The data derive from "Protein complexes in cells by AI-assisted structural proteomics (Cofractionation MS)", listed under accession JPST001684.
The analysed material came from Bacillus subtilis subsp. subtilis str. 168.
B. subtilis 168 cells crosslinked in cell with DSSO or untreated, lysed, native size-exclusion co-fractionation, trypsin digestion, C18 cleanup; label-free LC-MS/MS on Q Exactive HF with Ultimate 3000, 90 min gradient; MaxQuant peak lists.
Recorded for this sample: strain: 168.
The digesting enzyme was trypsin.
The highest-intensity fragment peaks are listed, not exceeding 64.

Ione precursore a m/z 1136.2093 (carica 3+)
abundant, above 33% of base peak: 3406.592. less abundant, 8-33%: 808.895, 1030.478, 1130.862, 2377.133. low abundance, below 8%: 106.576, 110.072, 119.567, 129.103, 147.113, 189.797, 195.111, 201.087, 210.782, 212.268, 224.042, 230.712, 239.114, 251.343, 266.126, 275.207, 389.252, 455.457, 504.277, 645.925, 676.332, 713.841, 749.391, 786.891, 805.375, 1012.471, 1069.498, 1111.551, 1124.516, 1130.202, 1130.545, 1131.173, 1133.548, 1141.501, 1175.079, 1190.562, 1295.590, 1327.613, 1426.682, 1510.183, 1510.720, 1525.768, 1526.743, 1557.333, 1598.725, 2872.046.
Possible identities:
1. AEIENNLEREEVVQGQTTAHQPQEGDDNKK | probable, 90%
PTMs: none; Theoretical neutral mass: 3405.6033 Da; Intensity explained: 36%; Cleavages seen: 12 of 29; Protein: Protein translocase subunit SecA (secA, P28366); Location: 778-807; Species: Bacillus subtilis; Precursor neutral mass: 3405.606 Da
Assignments: y1 at 147.113 | y2 at 275.207 | y3 at 389.252 | y4 at 504.277 | y6 at 676.332 | y7 at 805.375 | y9 at 1030.478 | y11 at 1295.590 | b2 at 201.087 | b11 at 1327.613 | b12 at 1426.682 | b12++ at 713.841 | b13 at 1525.768 | b21 at 2377.133 | y1-H2O at 129.103 | y9-H2O at 1012.471 | y10-NH3 at 1141.501 | parent-H2O+++ at 1130.202 | parent-NH3+++ at 1130.545 | immonium H at 110.072